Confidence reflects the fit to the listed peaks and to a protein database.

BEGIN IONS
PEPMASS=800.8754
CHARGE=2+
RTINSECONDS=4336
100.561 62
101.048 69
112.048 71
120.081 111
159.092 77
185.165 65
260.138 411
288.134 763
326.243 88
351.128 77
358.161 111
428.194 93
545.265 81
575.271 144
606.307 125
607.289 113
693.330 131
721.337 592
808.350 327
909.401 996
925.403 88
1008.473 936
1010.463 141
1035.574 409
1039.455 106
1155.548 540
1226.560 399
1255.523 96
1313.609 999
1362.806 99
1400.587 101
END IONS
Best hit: TWSAFVTDSSWSAR (confident, 99%)
PTMs: none
Molecular formula: C72H101N19O23
Error: +2.8 ppm
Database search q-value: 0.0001
Protein match: Galectin-3-binding protein (LGALS3BP, Q08380)
Location: 413-426
Precursor neutral mass: 1599.736 Da
Specificity: one end was not made by the enzyme
Fragment ions: 120.081 imm. F; 159.092 imm. W; 260.138 a2; 288.134 b2; 428.194 b4-H2O; 575.271 b5-H2O; 606.307 y5; 693.330 y6; 808.350 y7; 909.401 y8; 1008.473 y9; 1155.548 y10; 1226.560 y11; 1313.609 y12

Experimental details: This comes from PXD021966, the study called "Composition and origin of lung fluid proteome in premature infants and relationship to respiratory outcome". Source organism: Homo sapiens. The sample: material: tracheal aspirate; clinical group: intubated premature infant with lung injury. The peptides come from proteins digested with trypsin. Fragmentation: HCD; instrument: Q Exactive.